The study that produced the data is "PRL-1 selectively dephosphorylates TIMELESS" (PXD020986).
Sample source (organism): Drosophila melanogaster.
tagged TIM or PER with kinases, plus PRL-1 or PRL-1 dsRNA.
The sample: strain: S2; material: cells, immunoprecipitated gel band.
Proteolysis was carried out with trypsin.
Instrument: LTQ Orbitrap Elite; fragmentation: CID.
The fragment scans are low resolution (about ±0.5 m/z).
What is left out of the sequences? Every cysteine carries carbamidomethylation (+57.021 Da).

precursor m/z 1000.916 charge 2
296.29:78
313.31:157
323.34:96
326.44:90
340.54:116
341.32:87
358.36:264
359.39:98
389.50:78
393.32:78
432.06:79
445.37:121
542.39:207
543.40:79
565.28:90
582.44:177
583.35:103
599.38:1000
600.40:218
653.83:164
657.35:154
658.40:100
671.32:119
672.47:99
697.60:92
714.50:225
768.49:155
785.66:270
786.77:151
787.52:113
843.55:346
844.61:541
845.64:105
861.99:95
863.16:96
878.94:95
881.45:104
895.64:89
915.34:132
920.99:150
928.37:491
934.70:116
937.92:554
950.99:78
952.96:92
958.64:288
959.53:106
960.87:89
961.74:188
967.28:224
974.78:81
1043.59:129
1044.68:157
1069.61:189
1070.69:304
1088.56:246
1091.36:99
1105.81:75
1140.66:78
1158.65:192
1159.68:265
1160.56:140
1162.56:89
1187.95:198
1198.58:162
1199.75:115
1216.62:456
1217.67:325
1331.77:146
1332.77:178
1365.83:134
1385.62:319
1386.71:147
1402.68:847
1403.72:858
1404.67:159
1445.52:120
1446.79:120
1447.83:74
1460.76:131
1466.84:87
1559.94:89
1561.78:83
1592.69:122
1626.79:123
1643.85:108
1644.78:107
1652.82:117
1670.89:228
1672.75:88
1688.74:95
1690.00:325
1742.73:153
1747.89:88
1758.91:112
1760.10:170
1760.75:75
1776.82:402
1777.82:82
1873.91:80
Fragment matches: b3-NH3 = 296.29, b3 = 313.31, y3 = 358.36, y4 = 445.37, y5 = 542.39, y5+i = 543.40, y6-NH3 = 582.44, y6 = 599.38, y6+i = 600.40, y7 = 714.50, b7-NH3 = 768.49, y8 = 843.55, y9 = 958.64, y9+i = 959.53, b9 = 1043.59, y10-H2O = 1069.61, b10-H2O = 1140.66, b10 = 1158.65, y11-H2O = 1198.58, y11-H2O+i = 1199.75, y11 = 1216.62, y11+i = 1217.67, y12 = 1331.77, b12-NH3 = 1385.62, b12-NH3+i = 1386.71, b12 = 1402.68, b12+i = 1403.72, b15-NH3 = 1626.79, b15 = 1643.85, b15+i = 1644.78, y15 = 1688.74
Proposed peptide: KPSENNDEEDEDGPSPNK
Posterior probability: 99%
PTMs: none
Chemical formula: C79H121N23O38
Calculated mass: 1999.8243 Da
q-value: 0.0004
Measured neutral mass: 1999.817 Da